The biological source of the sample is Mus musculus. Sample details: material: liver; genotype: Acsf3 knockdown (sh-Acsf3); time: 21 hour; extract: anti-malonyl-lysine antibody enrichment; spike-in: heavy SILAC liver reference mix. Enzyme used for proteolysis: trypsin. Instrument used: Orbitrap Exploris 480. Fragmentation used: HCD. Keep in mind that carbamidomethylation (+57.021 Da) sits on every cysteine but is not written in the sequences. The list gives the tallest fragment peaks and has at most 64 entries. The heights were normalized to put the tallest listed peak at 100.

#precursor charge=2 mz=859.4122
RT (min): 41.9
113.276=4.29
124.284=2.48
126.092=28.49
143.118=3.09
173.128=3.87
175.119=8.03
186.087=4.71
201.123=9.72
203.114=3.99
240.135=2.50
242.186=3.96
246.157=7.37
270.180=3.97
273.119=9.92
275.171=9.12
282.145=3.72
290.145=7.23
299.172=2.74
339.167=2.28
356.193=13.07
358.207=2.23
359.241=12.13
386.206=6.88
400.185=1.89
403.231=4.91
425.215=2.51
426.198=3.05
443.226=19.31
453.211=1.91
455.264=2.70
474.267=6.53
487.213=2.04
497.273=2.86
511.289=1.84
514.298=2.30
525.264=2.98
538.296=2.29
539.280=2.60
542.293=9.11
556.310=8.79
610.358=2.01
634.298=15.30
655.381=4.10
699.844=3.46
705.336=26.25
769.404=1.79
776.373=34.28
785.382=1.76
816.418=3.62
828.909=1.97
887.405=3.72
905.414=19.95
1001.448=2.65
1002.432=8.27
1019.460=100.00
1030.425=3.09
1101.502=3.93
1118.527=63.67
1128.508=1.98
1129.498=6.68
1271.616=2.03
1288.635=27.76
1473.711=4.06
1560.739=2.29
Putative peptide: ISGQK[+86.0004]VNEAACDIAR (firm, 99%)
PTMs: malonylation on K5
Calculated mass: 1716.8101 Da
Precursor error: -0.1 ppm
Intensity explained: 62%
Bonds covered: 12 of 14
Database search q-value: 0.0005
Neutral mass: 1716.810 Da
Fragment assignments:
113.276=4.29 (none)
124.284=2.48 (none)
126.092=28.49 (none)
143.118=3.09 (none)
173.128=3.87 (a2)
175.119=8.03 (y1)
186.087=4.71 (GQ internal)
201.123=9.72 (b2)
203.114=3.99 (none)
240.135=2.50 (b3-18)
242.186=3.96 (none)
246.157=7.37 (y2)
270.180=3.97 (none)
273.119=9.92 (SGQ internal)
275.171=9.12 (none)
282.145=3.72 (none)
290.145=7.23 (none)
299.172=2.74 (none)
339.167=2.28 (none)
356.193=13.07 (none)
358.207=2.23 (a4)
359.241=12.13 (y3)
386.206=6.88 (b4)
400.185=1.89 (GQK[+86.0004] internal)
403.231=4.91 (none)
425.215=2.51 (none)
426.198=3.05 (none)
443.226=19.31 (none)
453.211=1.91 (y8^2)
455.264=2.70 (none)
474.267=6.53 (y4)
487.213=2.04 (SGQK[+86.0004] internal)
497.273=2.86 (none)
511.289=1.84 (none)
514.298=2.30 (none)
525.264=2.98 (none)
538.296=2.29 (none)
539.280=2.60 (none)
542.293=9.11 (none)
556.310=8.79 (none)
610.358=2.01 (none)
634.298=15.30 (y5)
655.381=4.10 (none)
699.844=3.46 (none)
705.336=26.25 (y6)
769.404=1.79 (none)
776.373=34.28 (y7)
785.382=1.76 (none)
816.418=3.62 (none)
828.909=1.97 (none)
887.405=3.72 (y8-18)
905.414=19.95 (y8)
1001.448=2.65 (y9-18)
1002.432=8.27 (y9-17)
1019.460=100.00 (y9)
1030.425=3.09 (none)
1101.502=3.93 (y10-17)
1118.527=63.67 (y10)
1128.508=1.98 (none)
1129.498=6.68 (none)
1271.616=2.03 (none)
1288.635=27.76 (none)
1473.711=4.06 (none)
1560.739=2.29 (none)